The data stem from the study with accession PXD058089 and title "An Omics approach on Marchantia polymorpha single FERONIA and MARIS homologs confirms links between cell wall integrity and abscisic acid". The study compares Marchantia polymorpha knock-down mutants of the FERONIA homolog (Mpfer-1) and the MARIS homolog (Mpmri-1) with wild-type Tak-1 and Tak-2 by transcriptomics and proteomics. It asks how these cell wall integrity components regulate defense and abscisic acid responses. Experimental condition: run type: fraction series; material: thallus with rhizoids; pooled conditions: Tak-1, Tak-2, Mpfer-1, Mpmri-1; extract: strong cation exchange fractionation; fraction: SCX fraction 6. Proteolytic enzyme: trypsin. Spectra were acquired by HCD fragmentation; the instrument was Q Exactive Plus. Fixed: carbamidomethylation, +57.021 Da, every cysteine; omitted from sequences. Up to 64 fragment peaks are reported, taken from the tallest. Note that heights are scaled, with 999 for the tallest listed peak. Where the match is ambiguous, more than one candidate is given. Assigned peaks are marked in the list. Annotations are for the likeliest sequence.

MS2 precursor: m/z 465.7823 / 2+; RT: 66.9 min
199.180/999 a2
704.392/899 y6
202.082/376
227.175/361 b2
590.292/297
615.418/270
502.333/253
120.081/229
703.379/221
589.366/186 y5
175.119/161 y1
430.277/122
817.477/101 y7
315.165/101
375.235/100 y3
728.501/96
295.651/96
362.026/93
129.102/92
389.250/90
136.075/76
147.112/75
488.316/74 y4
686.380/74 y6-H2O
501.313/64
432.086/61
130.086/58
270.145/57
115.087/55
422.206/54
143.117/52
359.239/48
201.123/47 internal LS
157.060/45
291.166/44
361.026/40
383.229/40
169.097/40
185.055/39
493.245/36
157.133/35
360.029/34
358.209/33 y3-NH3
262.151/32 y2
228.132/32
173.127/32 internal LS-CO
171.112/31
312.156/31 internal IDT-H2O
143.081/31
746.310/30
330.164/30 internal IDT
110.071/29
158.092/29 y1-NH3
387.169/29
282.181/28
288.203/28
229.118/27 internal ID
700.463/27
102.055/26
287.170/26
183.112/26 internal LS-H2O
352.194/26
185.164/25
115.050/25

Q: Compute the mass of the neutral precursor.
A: The m/z less the proton mass (1.00728), all multiplied by 2, is 929.550 Da.

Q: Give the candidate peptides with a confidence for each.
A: LIDTILSR - high

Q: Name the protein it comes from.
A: RNA polymerase II-associated protein 1 C-terminal domain-containing protein (AXG93_2515s1080, A0A176W568), residues 747 to 754; number of other genes with the same peptide: 1.

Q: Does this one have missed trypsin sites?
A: No site was missed.

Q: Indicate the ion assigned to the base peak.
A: Identity of m/z 199.180: a2 - the first 2 residues (LI), charge 1+, minus CO.

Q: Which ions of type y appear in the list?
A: y1, y2, y3, y4, y5, y6 and y7.